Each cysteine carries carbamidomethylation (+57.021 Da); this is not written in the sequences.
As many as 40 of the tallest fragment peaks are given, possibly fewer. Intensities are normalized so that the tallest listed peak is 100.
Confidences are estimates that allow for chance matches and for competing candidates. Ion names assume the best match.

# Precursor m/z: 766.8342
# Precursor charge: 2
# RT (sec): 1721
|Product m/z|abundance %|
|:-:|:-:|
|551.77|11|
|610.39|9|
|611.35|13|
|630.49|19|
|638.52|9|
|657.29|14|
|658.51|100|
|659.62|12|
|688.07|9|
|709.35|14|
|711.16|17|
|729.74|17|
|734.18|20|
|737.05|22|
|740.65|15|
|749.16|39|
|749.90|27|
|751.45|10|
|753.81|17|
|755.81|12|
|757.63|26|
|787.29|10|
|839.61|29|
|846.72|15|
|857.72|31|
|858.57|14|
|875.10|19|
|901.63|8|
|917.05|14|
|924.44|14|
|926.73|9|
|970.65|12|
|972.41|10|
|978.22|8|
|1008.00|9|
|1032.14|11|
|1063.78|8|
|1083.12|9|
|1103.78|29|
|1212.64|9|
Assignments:
  658.51 y5
  729.74 y6
  857.72 y7
  839.61 y7-H2O
  1212.64 b11-NH3
  972.41 y8 or b9
  659.62 y5 isotope
Ranking:
1. EGLM[+15.9949]NDQAPQEER, probability 0.90
Modifications: oxidation on M4
Molecular formula: C60H97N19O26S
Share of listed intensity explained: 30%
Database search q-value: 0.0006
Protein match: Probable eukaryotic initiation factor 4A (Tb09.211.3510, Q38DF6)
Protein positions: 112-124
Organism: Trypanosoma brucei
Neutral mass: 1531.654 Da

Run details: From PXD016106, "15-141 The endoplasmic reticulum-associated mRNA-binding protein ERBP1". The analysed material came from Trypanosoma brucei. Sample conditions: material: bloodstream-form cells, affinity-purified protein complexes; extract: tandem affinity purification eluate. Protein cleavage by trypsin. The mass spectrometer used was LTQ Orbitrap, with CID as the fragmentation method. Expect fragment mass errors of up to 0.5 m/z.